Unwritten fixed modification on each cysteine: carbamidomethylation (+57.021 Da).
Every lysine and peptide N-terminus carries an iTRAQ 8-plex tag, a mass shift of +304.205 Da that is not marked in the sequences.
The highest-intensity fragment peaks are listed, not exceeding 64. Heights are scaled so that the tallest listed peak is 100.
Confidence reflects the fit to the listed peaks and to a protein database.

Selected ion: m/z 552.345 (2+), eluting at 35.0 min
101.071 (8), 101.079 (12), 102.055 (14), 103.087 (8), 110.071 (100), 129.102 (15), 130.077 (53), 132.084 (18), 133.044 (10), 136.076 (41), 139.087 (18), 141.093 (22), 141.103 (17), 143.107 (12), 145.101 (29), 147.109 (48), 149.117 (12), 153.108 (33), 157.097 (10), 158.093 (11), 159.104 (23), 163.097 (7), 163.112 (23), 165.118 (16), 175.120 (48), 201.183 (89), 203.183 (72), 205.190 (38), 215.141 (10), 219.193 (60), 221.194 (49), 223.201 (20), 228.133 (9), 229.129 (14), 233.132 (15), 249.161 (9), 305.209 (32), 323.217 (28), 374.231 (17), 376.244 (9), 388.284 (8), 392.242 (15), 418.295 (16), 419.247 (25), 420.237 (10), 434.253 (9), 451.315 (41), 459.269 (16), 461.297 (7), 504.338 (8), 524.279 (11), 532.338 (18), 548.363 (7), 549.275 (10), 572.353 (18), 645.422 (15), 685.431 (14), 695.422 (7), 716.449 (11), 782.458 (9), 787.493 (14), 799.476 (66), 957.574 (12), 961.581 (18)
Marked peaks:
- 158.093: y(1)-NH3
- 175.120: y(1)
- 229.129: y(2)-NH3
- 305.209: cleaved tag
- 419.247: b(1)
- 459.269: y(5)
- 504.338: a(2)
- 532.338: b(2)
- 572.353: y(6)
- 645.422: b(3)
- 685.431: y(7)
- 716.449: b(4)
- 787.493: b(5)
Likeliest peptide: NLLAAAAR (very likely, 90%)
Modified residues: only the fixed ones; Calculated mass: 1102.6765 Da; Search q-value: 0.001; Observed mass: 1102.675 Da

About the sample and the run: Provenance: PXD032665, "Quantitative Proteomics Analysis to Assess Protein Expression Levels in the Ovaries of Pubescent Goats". The sample is from Capra hircus. Recorded for this sample: strain: Anhui white goat; material: ovary; itraq mix: prepubertal and pubertal ovaries. The protein sample was treated with trypsin for digestion. Data were collected on Q Exactive HF.